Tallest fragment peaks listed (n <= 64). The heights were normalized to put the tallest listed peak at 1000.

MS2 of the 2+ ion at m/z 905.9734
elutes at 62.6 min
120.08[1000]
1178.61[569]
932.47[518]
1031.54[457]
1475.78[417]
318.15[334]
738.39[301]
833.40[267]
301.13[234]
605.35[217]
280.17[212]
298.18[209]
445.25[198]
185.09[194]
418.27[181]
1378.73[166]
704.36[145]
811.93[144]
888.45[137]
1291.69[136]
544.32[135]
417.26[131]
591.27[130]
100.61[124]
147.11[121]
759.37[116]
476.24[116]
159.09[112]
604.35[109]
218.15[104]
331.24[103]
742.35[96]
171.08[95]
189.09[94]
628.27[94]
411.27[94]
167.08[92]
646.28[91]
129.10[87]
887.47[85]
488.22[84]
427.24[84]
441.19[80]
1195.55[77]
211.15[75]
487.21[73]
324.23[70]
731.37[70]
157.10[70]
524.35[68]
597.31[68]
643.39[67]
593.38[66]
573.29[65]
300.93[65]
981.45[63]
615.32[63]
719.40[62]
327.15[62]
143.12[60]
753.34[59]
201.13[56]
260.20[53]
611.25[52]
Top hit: STFPSLFVVELDEEAK [0.99]
Modifications: none | Formula: C83H127N17O28 | Calculated monoisotopic mass: 1809.9036 Da | Bonds covered: 13 of 15 | Protein: Veg family protein (KII88_09510, A0AB35G1I4) | Protein positions: 40-55 | Residues whose order the peaks leave open: S1-T2
Peaks accounted for:
120.08[1000] Imm-F
1178.61[569] y10
932.47[518] y8
1031.54[457] y9
1475.78[417] y13
318.15[334] b3-H2O
738.39[301] y13++
833.40[267] y7
301.13[234] none
605.35[217] none
280.17[212] int. PSL-H2O
298.18[209] int. PSL
445.25[198] int. FPSL
185.09[194] int. PS
418.27[181] none
1378.73[166] y12
704.36[145] y6
811.93[144] y14++
888.45[137] none
1291.69[136] y11
544.32[135] int. PSLFV
417.26[131] none
591.27[130] y5
100.61[124] none
147.11[121] y1
759.37[116] none
476.24[116] y4
159.09[112] none
604.35[109] none
218.15[104] y2
331.24[103] none
742.35[96] none
171.08[95] b2-H2O
189.09[94] b2
628.27[94] none
411.27[94] none
167.08[92] int. PS-H2O
646.28[91] none
129.10[87] y1-H2O
887.47[85] none
488.22[84] none
427.24[84] none
441.19[80] none
1195.55[77] none
211.15[75] none
487.21[73] int. ELDE
324.23[70] none
731.37[70] none
157.10[70] int. PS-CO
524.35[68] none
597.31[68] none
643.39[67] int. PSLFVV
593.38[66] none
573.29[65] none
300.93[65] none
981.45[63] none
615.32[63] b6-H2O
719.40[62] none
327.15[62] none
143.12[60] none
753.34[59] none
201.13[56] y2-NH3
260.20[53] none
611.25[52] none

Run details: The sample: material: bacterial cells; medium: meat simulation medium; time: exponential growth phase. Protein digestion was performed with trypsin. MS/MS on Q Exactive HF-X, fragmentation by HCD.